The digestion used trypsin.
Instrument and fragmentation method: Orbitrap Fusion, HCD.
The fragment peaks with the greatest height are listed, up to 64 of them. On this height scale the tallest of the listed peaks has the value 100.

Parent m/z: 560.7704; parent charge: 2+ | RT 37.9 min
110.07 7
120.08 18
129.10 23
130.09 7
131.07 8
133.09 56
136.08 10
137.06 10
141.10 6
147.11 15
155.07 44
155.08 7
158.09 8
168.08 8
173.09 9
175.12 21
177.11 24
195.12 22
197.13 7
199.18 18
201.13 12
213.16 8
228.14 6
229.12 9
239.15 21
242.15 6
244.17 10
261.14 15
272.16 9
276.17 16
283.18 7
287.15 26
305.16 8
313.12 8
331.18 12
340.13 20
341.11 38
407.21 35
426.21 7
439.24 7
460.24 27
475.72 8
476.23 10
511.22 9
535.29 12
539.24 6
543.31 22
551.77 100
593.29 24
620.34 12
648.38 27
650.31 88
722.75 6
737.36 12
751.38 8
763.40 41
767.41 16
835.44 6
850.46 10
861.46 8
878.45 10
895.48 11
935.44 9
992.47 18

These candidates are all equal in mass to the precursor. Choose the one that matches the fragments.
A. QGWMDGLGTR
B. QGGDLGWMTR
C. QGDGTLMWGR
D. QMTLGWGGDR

Answer B: QGGDLGWMTR.

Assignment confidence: confident, 99%
Peaks accounted for: 175.12: y1, 276.17: y2, 407.21: y3, 593.29: y4, 650.31: y5, 763.40: y6, 935.44: y8, 992.47: y9, 168.08: b2-18, 340.13: b4-18, 341.11: b4-17, 511.22: b6-17, 158.09: a2, 551.77: prec-18^2+